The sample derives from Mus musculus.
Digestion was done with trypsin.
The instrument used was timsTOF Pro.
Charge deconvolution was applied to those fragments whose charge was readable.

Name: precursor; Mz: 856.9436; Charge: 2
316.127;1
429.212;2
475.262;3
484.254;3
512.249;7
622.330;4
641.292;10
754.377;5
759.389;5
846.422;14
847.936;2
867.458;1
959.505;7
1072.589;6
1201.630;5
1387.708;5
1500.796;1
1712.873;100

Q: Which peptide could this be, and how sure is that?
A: [Gln->pyro-Glu]-QTLWELLSHFAQTR
Certainty: near certain, 99%

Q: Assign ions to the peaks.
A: {"internal WE": 316.127, "internal LWE": 429.212, "y4": 475.262, "a4": 484.254, "b4": 512.249, "y5": 622.330, "b5": 641.292, "b6": 754.377, "y6": 759.389, "y7": 846.422, "parent-H2O^2": 847.936, "b7": 867.458, "y8": 959.505, "y9": 1072.589, "y10": 1201.630, "y11": 1387.708, "y12": 1500.796, "parent": 1712.873}

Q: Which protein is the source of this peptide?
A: Tether containing UBX domain for GLUT4 (Aspscr1, Q8VBT9), residues 112 to 125.

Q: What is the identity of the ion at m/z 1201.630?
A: The identity of the m/z 1201.630 peak is y10: the last 10 residues (ELLSHFAQTR), charge 1+.

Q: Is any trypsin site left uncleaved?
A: Missed cleavages: none.